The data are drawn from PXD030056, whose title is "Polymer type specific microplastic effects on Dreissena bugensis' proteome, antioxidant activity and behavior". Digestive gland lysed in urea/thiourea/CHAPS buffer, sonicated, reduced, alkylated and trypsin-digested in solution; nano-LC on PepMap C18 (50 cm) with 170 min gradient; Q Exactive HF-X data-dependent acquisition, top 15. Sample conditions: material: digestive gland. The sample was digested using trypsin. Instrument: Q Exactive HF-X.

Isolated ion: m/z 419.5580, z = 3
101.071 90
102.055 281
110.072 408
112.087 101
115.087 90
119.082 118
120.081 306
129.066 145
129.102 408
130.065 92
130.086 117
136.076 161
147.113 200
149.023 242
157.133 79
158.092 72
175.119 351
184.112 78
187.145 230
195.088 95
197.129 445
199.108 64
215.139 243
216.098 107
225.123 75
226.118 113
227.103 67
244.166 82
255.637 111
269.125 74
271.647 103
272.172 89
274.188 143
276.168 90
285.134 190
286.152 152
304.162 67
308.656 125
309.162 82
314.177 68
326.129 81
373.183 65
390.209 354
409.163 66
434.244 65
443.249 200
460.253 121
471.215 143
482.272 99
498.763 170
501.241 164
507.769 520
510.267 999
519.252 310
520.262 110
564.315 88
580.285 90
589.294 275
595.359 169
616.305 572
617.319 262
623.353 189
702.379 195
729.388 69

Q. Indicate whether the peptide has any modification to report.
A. No modifications to list.

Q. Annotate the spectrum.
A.
102.055: a1
112.087: R-NH3 immonium
158.092: y1-NH3
175.119: y1
199.108: internal-PE-CO
215.139: a2
216.098: internal-NT
225.123: b2-H2O
227.103: internal-PE
255.637: b4-H2O²⁺
276.168: y2
286.152: internal-ER
308.656: y5²⁺
373.183: y3-NH3
390.209: y3
434.244: y7-H2O²⁺
443.249: y7²⁺
498.763: y8-H2O²⁺
501.241: y4-H2O
507.769: y8²⁺
510.267: b4-H2O
519.252: y4
564.315: y9²⁺
616.305: y5
623.353: b5-H2O
729.388: y6

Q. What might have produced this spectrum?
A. EIERLPENTR
ID confidence: 0.99

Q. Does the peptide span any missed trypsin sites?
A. The peptide has 1, after R4.

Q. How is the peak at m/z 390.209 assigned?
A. For m/z 390.209, the assignment is y3: the last 3 residues (NTR), charge 1+.

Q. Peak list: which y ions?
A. y1, y2, y3, y4, y5, y6, y7, y8 and y9.